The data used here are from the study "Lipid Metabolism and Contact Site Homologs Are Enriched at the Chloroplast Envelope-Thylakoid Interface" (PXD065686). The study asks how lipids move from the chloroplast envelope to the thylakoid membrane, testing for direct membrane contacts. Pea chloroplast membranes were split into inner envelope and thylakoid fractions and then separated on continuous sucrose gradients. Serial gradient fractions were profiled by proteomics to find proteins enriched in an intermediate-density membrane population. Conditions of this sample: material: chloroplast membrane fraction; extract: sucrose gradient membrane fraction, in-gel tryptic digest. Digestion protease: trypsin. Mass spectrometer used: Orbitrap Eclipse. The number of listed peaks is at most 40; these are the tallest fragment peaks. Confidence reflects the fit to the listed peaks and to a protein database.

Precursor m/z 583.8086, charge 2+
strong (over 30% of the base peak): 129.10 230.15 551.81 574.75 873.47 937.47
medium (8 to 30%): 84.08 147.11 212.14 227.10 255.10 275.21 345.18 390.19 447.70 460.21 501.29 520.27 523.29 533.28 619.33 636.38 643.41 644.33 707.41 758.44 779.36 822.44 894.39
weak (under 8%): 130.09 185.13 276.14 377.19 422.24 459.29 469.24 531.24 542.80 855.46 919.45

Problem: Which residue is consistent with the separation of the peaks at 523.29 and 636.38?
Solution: The spacing comes out at 113.09. That corresponds to leucine or isoleucine (L/I), residue mass 113.08.

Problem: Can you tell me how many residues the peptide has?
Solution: The peptide has 10 residues.

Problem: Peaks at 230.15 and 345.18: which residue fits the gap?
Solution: The two peaks differ by 115.03; this matches aspartate (D), residue mass 115.03.

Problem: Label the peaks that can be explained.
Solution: 84.08 (K-NH3 immonium) | 129.10 (y1-H2O) | 130.09 (y1-NH3) | 147.11 (y1) | 185.13 (internal AI) | 212.14 (b2-H2O) | 230.15 (b2) | 275.21 (y2) | 276.14 (internal M[+15.9949]K) | 345.18 (b3) | 377.19 (internal TM[+15.9949]K) | 422.24 (y3) | 459.29 (y4-CH4SO) | 460.21 (b4) | 469.24 (y8^2) | 501.29 (y9-CH4SO^2) | 523.29 (y4) | 531.24 (b5) | 533.28 (y9^2) | 551.81 (precursor-CH4SO^2) | 636.38 (y5) | 643.41 (y6-CH4SO) | 644.33 (b6) | 707.41 (y6) | 758.44 (y7-CH4SO) | 822.44 (y7) | 873.47 (y8-CH4SO) | 919.45 (y8-H2O) | 937.47 (y8)

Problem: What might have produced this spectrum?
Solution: TKDDAITM[+15.9949]KK
Confidence: 0.99

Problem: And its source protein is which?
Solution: Uncharacterized protein (KIW84_012798, A0A9D5BIE5, Pisum sativum), residues 62 to 71.